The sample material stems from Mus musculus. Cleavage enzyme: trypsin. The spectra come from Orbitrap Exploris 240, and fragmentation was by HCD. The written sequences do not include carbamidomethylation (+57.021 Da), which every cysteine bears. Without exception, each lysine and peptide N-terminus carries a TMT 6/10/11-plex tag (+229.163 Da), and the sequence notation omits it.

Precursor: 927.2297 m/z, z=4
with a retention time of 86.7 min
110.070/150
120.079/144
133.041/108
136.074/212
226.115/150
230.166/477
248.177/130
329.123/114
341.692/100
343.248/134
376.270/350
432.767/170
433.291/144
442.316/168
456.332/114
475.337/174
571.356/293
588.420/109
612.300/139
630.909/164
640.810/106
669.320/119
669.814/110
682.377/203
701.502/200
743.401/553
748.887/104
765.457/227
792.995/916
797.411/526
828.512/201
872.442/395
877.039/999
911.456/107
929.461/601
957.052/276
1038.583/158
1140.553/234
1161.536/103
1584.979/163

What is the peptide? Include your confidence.
#1 LLDGDEGPNTGGM[+15.9949]GAYCPAPQVSKDLLVK, probability 99%

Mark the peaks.
376.270,y1
475.337,y2
588.420,y3
701.502,y4
630.909,y7++
1584.979,y10
792.995,y10++
828.512,y11++
877.039,y12++
957.052,y13++
1038.583,y14++
343.248,b1
456.332,b2
571.356,b3
743.401,b5
872.442,b6
929.461,b7
1140.553,b9
911.456,b7-H2O
226.115,internal PQ
329.123,internal CPA
133.041,Imm-C(cam)
136.074,Imm-Y
230.166,cleaved tag

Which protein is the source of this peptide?
Trifunctional purine biosynthetic protein adenosine-3 (Gart, Q64737), residues 221 to 249.